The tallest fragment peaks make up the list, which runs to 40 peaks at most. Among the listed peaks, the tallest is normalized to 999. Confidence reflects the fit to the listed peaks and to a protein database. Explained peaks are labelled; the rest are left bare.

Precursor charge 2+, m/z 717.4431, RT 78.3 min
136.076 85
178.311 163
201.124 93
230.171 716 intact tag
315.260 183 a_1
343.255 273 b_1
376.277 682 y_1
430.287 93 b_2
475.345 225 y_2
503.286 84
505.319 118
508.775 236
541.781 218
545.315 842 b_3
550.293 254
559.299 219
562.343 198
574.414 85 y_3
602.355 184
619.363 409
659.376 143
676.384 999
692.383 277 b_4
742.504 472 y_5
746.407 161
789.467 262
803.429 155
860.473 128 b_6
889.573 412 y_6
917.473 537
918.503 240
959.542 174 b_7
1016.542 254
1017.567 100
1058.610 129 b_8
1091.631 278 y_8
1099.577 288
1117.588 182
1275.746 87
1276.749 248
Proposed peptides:
  (tmt)-ISDFPAVVK(tmt), 99%
Precursor mass error: +1.5 ppm; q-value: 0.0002; Stretches of unproven order: P5-A6

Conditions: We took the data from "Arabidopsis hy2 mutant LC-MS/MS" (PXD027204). Sample source (organism): Arabidopsis thaliana. Sample details: strain: Col-4; material: seedlings; genotype: wild type; medium: half-strength Murashige and Skoog, 1% sucrose, agar; fraction: 5. Proteolysis was carried out with trypsin. MS instrument: Orbitrap Fusion Lumos | fragmentation: HCD.